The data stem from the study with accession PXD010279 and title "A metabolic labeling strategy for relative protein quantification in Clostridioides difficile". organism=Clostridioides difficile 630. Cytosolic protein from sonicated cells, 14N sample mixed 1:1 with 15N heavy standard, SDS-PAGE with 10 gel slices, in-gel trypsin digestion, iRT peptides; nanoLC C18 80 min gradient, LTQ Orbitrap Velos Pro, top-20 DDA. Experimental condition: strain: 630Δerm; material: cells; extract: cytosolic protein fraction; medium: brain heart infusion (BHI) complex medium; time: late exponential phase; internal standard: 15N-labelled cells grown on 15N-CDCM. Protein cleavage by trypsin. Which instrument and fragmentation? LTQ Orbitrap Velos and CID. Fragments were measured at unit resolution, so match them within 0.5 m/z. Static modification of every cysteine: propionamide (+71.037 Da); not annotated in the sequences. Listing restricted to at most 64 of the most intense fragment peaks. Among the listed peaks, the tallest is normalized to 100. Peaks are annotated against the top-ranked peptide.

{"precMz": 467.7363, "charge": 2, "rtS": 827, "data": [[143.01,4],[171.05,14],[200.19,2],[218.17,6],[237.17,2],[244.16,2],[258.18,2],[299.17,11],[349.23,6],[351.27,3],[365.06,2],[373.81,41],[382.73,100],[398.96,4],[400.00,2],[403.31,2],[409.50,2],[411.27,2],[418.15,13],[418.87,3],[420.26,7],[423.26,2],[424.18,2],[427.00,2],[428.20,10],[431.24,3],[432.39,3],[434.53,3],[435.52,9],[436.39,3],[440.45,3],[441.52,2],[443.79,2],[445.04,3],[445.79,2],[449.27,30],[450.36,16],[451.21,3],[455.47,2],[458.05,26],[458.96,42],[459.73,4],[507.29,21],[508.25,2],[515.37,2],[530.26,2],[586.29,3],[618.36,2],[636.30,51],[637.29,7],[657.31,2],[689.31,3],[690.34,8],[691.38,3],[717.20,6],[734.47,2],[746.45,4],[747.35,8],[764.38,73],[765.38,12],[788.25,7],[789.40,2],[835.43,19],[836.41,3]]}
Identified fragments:
mz,ion
382.73,y7^2
764.38,y7
636.30,y6
458.96,parent-H2O^2
373.81,y7-H2O^2
507.29,y5
835.43,y8
171.05,b2
418.15,y8^2
765.38,y7 M+1
299.17,b3
428.20,b4
747.35,y7-NH3
637.29,y6 M+1
420.26,y4
349.23,y3
218.17,y2
746.45,y7-H2O
586.29,b6
836.41,y8 M+1
689.31,a7
403.31,y4-NH3
515.37,b5
508.25,y5 M+1
200.19,y2-H2O
Best hit: VAQESAMAK [99%]
Modifications: none
Precursor error: -1.0 ppm
Bond coverage: 7 of 8
Observed mass: 933.458 Da
Order not fixed by the main ion series: A8-K9